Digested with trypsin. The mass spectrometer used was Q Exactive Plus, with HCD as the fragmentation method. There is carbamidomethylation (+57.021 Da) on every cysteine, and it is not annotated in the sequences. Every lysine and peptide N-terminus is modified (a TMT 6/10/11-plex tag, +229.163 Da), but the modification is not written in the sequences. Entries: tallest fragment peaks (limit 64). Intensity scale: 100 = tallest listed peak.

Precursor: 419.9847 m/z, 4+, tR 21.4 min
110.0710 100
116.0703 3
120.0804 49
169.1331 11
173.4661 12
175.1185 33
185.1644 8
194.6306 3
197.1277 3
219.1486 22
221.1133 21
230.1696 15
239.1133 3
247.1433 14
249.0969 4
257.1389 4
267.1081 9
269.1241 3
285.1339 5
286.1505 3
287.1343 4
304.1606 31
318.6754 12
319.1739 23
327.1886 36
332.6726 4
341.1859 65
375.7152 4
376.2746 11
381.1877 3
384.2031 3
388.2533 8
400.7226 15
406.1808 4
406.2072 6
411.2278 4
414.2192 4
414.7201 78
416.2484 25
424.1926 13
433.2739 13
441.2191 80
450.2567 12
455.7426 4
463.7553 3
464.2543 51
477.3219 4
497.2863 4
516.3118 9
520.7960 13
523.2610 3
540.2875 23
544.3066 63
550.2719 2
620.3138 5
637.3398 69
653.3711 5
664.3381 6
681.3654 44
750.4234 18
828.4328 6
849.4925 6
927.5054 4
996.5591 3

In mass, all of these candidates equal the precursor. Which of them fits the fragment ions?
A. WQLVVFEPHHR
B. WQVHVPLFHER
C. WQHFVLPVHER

C, i.e. WQHFVLPVHER. Ion types: b and y; matched: 3 for A, 6 for B and 20 for C.

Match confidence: 0.99
Identified fragments:
m/z 110.0710: imm. H
m/z 120.0804: imm. F
m/z 169.1331: int PV-CO
m/z 175.1185: y1
m/z 197.1277: int PV
m/z 219.1486: int FV-CO
m/z 221.1133: y3²⁺
m/z 230.1696: intact tag
m/z 239.1133: int HE-CO
m/z 247.1433: int FV
m/z 249.0969: int HE-H2O
m/z 257.1389: int HF-CO
m/z 267.1081: int HE
m/z 285.1339: int HF
m/z 286.1505: y2-H2O
m/z 287.1343: y2-NH3
m/z 304.1606: y2
m/z 319.1739: y5²⁺
m/z 332.6726: b3-NH3²⁺
m/z 341.1859: b3²⁺
m/z 375.7152: y6²⁺
m/z 384.2031: int HFV
m/z 388.2533: a1
m/z 406.2072: b4-NH3²⁺
m/z 414.7201: b4²⁺
m/z 416.2484: b1
m/z 424.1926: y3-NH3
m/z 441.2191: y3
m/z 455.7426: b5-NH3²⁺
m/z 464.2543: b5²⁺
m/z 497.2863: int HFVL
m/z 516.3118: a2
m/z 520.7960: b6²⁺
m/z 523.2610: y4-NH3
m/z 540.2875: y4
m/z 544.3066: b2
m/z 620.3138: y5-NH3
m/z 637.3398: y5
m/z 653.3711: a3
m/z 664.3381: b3-NH3
m/z 681.3654: b3
m/z 750.4234: y6
m/z 828.4328: b4
m/z 849.4925: y7
m/z 927.5054: b5
m/z 996.5591: y8